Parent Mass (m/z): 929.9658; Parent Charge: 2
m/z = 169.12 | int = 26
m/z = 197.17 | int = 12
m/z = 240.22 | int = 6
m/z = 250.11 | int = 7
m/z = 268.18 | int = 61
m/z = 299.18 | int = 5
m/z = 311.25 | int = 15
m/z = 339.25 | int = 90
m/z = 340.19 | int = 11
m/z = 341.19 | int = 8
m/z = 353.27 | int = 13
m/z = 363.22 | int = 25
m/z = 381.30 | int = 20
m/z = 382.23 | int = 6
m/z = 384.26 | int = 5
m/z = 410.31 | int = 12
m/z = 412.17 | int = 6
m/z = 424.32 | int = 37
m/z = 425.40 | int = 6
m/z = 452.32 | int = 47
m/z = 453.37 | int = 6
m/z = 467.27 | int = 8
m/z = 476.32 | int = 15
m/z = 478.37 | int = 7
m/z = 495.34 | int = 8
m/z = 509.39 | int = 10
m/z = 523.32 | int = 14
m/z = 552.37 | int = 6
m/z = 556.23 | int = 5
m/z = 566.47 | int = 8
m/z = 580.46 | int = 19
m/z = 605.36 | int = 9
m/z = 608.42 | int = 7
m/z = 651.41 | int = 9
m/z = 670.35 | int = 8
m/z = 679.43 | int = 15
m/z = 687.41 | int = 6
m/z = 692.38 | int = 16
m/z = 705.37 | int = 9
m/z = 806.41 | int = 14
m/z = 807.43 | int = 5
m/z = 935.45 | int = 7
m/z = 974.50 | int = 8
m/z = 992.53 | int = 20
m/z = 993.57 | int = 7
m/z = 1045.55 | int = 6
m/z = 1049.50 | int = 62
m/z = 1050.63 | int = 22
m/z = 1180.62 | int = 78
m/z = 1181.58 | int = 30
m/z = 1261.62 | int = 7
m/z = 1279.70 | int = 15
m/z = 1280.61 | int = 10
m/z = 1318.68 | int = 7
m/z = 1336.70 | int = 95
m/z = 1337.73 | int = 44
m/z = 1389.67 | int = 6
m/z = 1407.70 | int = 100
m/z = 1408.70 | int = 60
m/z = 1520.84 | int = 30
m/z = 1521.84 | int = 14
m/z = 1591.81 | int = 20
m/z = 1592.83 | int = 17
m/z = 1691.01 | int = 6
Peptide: APVAIAGVMGGENSEITDK [0.99]
Formula: C78H131N21O29S
Precursor error: +1.5 ppm
Bond coverage: 15 of 18
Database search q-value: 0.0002
Precursor neutral mass: 1857.917 Da
Order taken from the database: A1-P2, T17-K19
Identified fragments:
b(2)	169.12
a(3)	240.22
b(3)-H2O	250.11
b(3)	268.18
a(4)	311.25
b(4)	339.25
y(3)	363.22
a(5)	424.32
b(5)	452.32
b(5) 13C	453.37
y(4)	476.32
a(6)	495.34
b(6)	523.32
a(7)	552.37
b(7)	580.46
y(5)	605.36
a(8)	651.41
b(8)	679.43
y(6)	692.38
y(7)	806.41
y(7) 13C	807.43
y(8)	935.45
y(9)-H2O	974.50
y(9)	992.53
y(9) 13C	993.57
y(10)	1049.50
y(10) 13C	1050.63
y(11)	1180.62
y(11) 13C	1181.58
y(12)-H2O	1261.62
y(12)	1279.70
y(12) 13C	1280.61
y(13)-H2O	1318.68
y(13)	1336.70
y(13) 13C	1337.73
y(14)-H2O	1389.67
y(14)	1407.70
y(14) 13C	1408.70
y(15)	1520.84
y(15) 13C	1521.84
y(16)	1591.81
y(16) 13C	1592.83
y(17)	1691.01

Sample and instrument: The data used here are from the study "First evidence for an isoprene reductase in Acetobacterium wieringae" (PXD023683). Conditions of this sample: organism: enrichment culture (Acetobacterium wieringae and Comamonas sp.); material: cells; medium: H2/bicarbonate minimal medium; treatment: no isoprene; time: 10 days. Peptides were produced with trypsin as the protease. The mass spectrometer used was Orbitrap Fusion Lumos, with HCD as the fragmentation method. Fragment m/z values are accurate only to about 0.5.